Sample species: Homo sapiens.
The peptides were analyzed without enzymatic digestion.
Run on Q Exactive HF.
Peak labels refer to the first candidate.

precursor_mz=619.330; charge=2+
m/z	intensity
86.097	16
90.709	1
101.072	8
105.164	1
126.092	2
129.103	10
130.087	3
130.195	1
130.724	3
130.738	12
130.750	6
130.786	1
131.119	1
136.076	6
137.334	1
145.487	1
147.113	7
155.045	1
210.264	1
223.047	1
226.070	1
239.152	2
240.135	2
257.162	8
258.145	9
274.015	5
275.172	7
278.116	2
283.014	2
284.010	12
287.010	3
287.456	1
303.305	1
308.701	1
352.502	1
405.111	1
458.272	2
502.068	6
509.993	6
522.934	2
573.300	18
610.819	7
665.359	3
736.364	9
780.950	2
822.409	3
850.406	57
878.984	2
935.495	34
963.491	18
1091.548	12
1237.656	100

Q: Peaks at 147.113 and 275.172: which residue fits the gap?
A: The observed gap, 128.059, agrees with the residue mass of glutamine (Q), 128.059.

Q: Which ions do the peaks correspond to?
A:
| m/z | ion |
|---|---|
| 147.113 | y(1) +K |
| 275.172 | y(2) +Q |
| 665.359 | y(5) +YNI |
| 458.272 | b(4) |
| 573.300 | b(5) +D |
| 736.364 | b(6) +Y |
| 850.406 | b(7) +N |
| 963.491 | b(8) +I |
| 1091.548 | b(9) +Q |
| 129.103 | y(1)-H2O |
| 130.087 | y(1)-NH3 |
| 257.162 | y(2)-H2O |
| 258.145 | y(2)-NH3 |
| 822.409 | a(7) |
| 935.495 | a(8) |
| 610.819 | prec-NH3++ |
| 1237.656 | prec |
| 278.116 | YN internal |
| 86.097 | L/I immonium |
| 101.072 | Q immonium |
| 136.076 | Y immonium |

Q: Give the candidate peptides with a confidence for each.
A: RTLSDYNIQK [almost certain]

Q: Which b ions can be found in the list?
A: b4, b5, b6, b7, b8 and b9.